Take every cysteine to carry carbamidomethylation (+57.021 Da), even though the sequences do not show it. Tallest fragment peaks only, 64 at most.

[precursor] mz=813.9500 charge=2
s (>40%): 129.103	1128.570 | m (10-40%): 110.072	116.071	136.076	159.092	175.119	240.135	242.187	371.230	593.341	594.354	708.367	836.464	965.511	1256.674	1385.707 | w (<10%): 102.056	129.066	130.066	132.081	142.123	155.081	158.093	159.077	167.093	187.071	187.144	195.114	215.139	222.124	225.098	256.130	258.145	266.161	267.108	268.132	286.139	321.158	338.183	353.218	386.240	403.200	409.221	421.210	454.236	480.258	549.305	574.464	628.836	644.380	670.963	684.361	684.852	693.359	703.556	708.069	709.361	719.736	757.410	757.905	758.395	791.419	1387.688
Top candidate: LKEKYEKDIAAYR (prob. 99%)
Modifications: none
Precursor error: +4.8 ppm
Explained intensity: 55%
Bond coverage: 12 of 12
Order taken from the database: none
Interpreted peaks: [(175.119, "y1 +R"), (338.183, "y2 +Y"), (409.221, "y3 +A"), (480.258, "y4 +A"), (593.341, "y5 +I"), (708.367, "y6 +D"), (836.464, "y7 +K"), (965.511, "y8 +E"), (1128.570, "y9 +Y"), (1256.674, "y10 +K"), (628.836, "y10(2+)"), (1385.707, "y11 +E"), (693.359, "y11(2+)"), (757.410, "y12(2+) +K"), (242.187, "b2 +LK"), (371.230, "b3 +E"), (158.093, "y1-NH3"), (321.158, "y2-NH3"), (353.218, "b3-H2O"), (644.380, "b5-H2O"), (240.135, "internal KE-H2O"), (258.145, "internal KE"), (386.240, "internal KEK"), (403.200, "internal EKY-H2O"), (421.210, "internal EKY"), (549.305, "internal KEKY"), (102.056, "immonium E"), (136.076, "immonium Y"), (757.905, "y12(2+)+i")]

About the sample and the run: The sample comes from Homo sapiens. Cleavage enzyme: trypsin. The fragmentation method was HCD.